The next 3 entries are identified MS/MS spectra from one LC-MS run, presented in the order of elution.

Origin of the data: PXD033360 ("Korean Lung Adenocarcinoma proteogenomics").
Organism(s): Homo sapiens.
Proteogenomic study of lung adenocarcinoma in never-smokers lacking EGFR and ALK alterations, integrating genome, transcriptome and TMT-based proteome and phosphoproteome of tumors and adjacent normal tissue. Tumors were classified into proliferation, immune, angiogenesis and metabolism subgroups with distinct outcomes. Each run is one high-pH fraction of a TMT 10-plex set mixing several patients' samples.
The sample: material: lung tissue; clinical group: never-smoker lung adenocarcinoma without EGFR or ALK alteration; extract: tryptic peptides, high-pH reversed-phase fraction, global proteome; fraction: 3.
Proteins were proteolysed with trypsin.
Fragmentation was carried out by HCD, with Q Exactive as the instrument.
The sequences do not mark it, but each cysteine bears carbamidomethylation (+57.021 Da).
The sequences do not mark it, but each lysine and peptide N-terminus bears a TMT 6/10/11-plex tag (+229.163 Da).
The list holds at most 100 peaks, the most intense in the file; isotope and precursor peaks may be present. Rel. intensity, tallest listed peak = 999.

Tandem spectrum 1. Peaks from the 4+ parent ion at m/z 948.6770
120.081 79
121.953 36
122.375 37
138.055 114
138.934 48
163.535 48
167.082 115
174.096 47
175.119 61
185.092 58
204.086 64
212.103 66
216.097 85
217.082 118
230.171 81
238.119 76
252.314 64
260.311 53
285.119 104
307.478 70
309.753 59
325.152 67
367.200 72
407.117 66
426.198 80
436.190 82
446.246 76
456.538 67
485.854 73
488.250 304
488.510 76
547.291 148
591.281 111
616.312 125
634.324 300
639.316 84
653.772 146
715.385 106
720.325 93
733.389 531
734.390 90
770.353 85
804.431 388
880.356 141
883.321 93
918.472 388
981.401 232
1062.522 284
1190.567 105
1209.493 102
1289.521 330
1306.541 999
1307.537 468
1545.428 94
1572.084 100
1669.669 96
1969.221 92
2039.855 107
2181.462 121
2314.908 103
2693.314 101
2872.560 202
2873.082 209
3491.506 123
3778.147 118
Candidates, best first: {"SETSVANGSQSESSVSTPSASFEPNNTCENSQSR": 0.90}
Ions assigned: 1306.541: y11, 733.389: b5, 1307.537: y11 isotope, 804.431: b6, 918.472: b7, 1289.521: y11-NH3, 634.324: b4, 1062.522: b9, 981.401: y8, 547.291: b3, 653.772: y11++, 880.356: y7, 616.312: b4-H2O, 217.082: int SE, 167.082: int PS-H2O, 591.281: y5, 715.385: b5-H2O, 1209.493: y10, 1669.669: y14, 720.325: y6, 734.390: b5 isotope, 216.097: int SQ, 230.171: tag ion, 120.081: imm(F), 446.246: b2, 212.103: int PN, 175.119: y1, 185.092: int PS

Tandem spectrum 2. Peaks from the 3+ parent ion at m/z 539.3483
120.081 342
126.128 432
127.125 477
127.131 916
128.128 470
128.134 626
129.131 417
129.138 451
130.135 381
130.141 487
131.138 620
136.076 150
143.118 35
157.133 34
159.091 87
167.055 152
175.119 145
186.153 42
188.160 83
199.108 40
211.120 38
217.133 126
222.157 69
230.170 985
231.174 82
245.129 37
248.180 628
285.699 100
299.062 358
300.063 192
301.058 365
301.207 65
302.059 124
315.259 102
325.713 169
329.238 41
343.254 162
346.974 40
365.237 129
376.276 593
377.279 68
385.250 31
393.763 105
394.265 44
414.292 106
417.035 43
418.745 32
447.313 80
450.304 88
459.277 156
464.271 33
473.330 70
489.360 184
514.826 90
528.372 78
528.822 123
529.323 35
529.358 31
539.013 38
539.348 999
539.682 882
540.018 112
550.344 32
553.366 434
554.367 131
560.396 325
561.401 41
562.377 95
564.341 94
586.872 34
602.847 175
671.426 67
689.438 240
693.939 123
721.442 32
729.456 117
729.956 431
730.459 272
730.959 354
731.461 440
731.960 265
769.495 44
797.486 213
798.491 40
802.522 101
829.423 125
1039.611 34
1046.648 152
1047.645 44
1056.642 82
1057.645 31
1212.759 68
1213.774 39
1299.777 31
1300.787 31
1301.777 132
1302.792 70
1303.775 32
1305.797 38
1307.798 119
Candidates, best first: {"IARPFIEALK": 0.99}
Ions assigned: 539.348: parent+++, 230.170: tag ion, 127.131: tag reporter, 539.682: parent+++ isotope, 128.134: tag reporter, 131.138: tag reporter, 376.276: y1, 130.141: tag reporter, 127.125: tag reporter, 128.128: tag reporter, 129.138: tag reporter, 553.366: b3-NH3, 126.128: tag reporter, 129.131: tag reporter, 130.135: tag reporter, 120.081: imm(F), 560.396: y3, 689.438: y4, 797.486: b5-NH3, 489.360: y2, 325.713: b4-NH3++, 343.254: b1, 1046.648: y7, 554.367: b3-NH3 isotope, 528.822: b7++, 540.018: parent+++ 2nd isotope, 414.292: b2, 315.259: a1, 802.522: y5, 285.699: b3++, 564.341: b8++, 514.826: y7-H2O++, 1056.642: b7, 231.174: tag ion isotope, 377.279: y1 isotope, 671.426: y4-H2O, 1047.645: y7 isotope, 561.401: y3 isotope, 798.491: b5-NH3 isotope, 529.323: b7++ isotope, 1039.611: b7-NH3, 1057.645: b7 isotope

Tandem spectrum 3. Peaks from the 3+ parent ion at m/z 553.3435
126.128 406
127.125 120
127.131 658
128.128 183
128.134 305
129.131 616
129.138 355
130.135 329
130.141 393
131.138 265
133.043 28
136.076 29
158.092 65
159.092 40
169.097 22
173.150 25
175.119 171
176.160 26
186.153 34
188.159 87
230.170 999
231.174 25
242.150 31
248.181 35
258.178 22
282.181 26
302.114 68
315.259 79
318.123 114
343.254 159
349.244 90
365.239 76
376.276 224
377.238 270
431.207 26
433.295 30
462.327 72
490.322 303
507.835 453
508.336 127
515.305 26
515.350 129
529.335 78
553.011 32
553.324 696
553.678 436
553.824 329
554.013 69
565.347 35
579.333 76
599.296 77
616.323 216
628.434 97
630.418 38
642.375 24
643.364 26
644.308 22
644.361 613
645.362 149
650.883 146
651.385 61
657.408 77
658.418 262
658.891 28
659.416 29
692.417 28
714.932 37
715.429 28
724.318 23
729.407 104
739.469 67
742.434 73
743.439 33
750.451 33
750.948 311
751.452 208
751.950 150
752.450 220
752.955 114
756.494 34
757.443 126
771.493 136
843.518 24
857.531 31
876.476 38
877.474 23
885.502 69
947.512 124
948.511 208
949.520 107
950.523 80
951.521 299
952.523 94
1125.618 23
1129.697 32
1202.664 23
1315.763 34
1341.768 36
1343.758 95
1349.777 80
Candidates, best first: {"LWDLQQLRK": 0.99}
Ions assigned: 230.170: tag ion, 127.131: tag reporter, 129.131: tag reporter, 644.361: b3, 507.835: y6++, 126.128: tag reporter, 130.141: tag reporter, 129.138: tag reporter, 130.135: tag reporter, 128.134: tag reporter, 131.138: tag reporter, 376.276: y1, 128.128: tag reporter, 343.254: b1, 645.362: b3 isotope, 515.350: y2-NH3, 508.336: y6++ isotope, 757.443: b4, 127.125: tag reporter, 628.434: y3-NH3, 315.259: a1, 529.335: b2, 885.502: b5, 159.092: imm(W), 565.347: y7++, 1315.763: y8, 756.494: y4-NH3, 1129.697: y7, 231.174: tag ion isotope, 258.178: y2-NH3++